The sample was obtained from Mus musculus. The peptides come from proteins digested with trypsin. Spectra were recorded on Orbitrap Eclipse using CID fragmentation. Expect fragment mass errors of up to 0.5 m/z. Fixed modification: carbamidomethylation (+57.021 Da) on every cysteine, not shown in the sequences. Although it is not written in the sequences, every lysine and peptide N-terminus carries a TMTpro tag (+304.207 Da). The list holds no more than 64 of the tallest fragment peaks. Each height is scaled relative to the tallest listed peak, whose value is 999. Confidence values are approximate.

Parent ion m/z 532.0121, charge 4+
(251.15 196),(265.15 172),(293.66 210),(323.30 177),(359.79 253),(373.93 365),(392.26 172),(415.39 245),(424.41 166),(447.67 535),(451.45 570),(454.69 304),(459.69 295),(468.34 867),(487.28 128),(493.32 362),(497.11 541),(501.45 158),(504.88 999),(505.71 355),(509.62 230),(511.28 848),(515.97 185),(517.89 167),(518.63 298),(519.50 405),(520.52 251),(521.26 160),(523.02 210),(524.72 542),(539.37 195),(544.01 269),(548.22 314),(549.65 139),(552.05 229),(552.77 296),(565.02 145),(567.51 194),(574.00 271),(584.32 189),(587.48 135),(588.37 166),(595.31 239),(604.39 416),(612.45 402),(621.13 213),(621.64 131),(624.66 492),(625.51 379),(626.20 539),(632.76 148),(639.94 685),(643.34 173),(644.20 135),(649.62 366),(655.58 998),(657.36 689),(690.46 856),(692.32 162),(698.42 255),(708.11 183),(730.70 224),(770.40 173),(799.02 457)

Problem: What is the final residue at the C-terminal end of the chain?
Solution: K, lysine.

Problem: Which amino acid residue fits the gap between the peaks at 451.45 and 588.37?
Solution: Peak-to-peak difference 136.92; matches histidine (H), residue mass 137.06.

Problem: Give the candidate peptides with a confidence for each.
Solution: SHGCTAEGLCCHK
Match confidence: 0.99
Alternatives: none

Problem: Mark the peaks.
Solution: 265.15 [b_2++]; 293.66 [b_3++]; 373.93 [b_4++]; 392.26 [b_1]; 424.41 [b_5++]; 451.45 [y_1]; 459.69 [b_6++]; 511.28 [y_5++ or b_2-H2O]; 524.72 [b_7++]; 552.77 [b_8++]; 588.37 [y_2]; 604.39 [y_7++]; 639.94 [y_8++]; 690.46 [y_9++]; 770.40 [y_10++]; 799.02 [y_11++]